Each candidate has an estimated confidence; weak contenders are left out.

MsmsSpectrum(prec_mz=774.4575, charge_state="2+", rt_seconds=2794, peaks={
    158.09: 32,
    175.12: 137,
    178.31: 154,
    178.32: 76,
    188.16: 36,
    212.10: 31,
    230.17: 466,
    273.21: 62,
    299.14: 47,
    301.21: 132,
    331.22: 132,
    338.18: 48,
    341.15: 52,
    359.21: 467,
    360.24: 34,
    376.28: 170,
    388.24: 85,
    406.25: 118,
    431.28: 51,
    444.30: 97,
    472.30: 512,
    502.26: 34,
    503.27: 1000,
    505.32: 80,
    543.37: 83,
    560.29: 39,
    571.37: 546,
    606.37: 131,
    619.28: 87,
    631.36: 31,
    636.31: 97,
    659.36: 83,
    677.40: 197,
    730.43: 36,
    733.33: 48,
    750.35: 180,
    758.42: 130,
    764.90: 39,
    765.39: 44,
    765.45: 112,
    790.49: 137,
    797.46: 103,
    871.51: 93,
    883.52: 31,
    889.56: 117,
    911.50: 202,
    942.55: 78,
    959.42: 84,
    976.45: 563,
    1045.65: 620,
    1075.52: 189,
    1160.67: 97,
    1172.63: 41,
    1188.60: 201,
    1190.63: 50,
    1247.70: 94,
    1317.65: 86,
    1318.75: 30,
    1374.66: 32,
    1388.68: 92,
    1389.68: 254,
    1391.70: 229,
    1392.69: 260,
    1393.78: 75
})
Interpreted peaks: 376.28 -> y1 +K(tmt); 505.32 -> y2 +E; 606.37 -> y3 +T; 677.40 -> y4 +A; 790.49 -> y5 +I; 889.56 -> y6 +V; 1045.65 -> y8 +GV; 1160.67 -> y9 +N(deam); 1247.70 -> y10 +S; 301.21 -> b1 +(tmt)-A; 388.24 -> b2 +S; 503.27 -> b3 +N(deam); 560.29 -> b4 +G; 659.36 -> b5 +V; 758.42 -> b6 +V; 871.51 -> b7 +I; 942.55 -> b8 +A; 1172.63 -> b10 +TE; 273.21 -> a1; 360.24 -> a2; 631.36 -> a5; 730.43 -> a6; 765.45 -> p-H2O²⁺; 230.17 -> cleaved tag
Candidate: (tmt)-ASN(deam)GVVIATEK(tmt) (confidence 99%)
PTMs: a TMT 6/10/11-plex tag on the N-terminus, deamidation on N3 and a TMT 6/10/11-plex tag on K11
Elemental formula: C62[13C]8H120N14[15N]2O22
Precursor mass error: +2.1 ppm
Intensity explained: 42%
Precursor neutral mass: 1546.900 Da
Residues the ladder does not order: none

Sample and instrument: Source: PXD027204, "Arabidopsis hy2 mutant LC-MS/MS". Sample: Arabidopsis thaliana. Sample details: strain: Col-4; material: seedlings; genotype: wild type; medium: half-strength Murashige and Skoog, 1% sucrose, agar; fraction: 5. Digestion was done with trypsin. Spectra were recorded on Orbitrap Fusion Lumos using HCD fragmentation.